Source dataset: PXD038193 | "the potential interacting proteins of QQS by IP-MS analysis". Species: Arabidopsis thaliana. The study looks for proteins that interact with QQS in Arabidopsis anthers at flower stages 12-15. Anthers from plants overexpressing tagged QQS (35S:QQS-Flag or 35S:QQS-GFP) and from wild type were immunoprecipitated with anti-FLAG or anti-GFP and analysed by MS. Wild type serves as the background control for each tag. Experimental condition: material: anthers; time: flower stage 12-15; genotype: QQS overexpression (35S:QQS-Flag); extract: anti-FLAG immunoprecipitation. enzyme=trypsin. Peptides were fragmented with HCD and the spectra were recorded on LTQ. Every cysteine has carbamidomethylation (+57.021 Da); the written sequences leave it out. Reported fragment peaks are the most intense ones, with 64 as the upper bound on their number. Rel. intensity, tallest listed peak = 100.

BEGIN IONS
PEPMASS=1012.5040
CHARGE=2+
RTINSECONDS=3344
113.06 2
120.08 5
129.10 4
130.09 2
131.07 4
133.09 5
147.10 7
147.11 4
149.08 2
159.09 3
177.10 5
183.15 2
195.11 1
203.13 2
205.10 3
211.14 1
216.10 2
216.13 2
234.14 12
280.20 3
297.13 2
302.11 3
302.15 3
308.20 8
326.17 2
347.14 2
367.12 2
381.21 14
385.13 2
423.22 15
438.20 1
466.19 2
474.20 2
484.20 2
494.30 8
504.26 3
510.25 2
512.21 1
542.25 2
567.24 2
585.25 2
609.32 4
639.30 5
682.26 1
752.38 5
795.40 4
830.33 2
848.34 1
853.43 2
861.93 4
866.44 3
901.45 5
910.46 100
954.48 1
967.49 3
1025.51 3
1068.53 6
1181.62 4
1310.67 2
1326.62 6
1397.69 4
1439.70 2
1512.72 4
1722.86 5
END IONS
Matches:
  GFPPIDSEITTAWDIFSK [0.99]
Chemical formula: C95H138N20O29
Mass error: -0.2 ppm
Explained intensity: 78%
Bond coverage: 15 of 17
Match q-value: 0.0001
Observed mass: 2022.993 Da
Stretches of unproven order: G1-F2, P4-I5
Fragment assignments: {"147.11": "y(1)", "234.14": "y(2)", "381.21": "y(3)", "494.30": "y(4)", "609.32": "y(5)", "795.40": "y(6)", "866.44": "y(7)", "967.49": "y(8)", "1068.53": "y(9)", "1181.62": "y(10)", "1310.67": "y(11)", "1397.69": "y(12)", "1512.72": "y(13)", "1722.86": "y(15)", "861.93": "y(15)^2", "910.46": "y(16)^2", "205.10": "b(2)", "302.15": "b(3)", "129.10": "y(1)-H2O", "130.09": "y(1)-NH3", "216.13": "y(2)-H2O", "901.45": "y(16)-H2O^2", "177.10": "a(2)", "183.15": "PI-CO internal", "195.11": "PP internal", "211.14": "PI internal", "302.11": "WD internal", "308.20": "PPI internal", "326.17": "PID internal", "423.22": "PPID internal", "510.25": "PPIDS internal", "542.25": "PIDSE internal", "639.30": "PPIDSE internal", "120.08": "immonium F", "159.09": "immonium W"}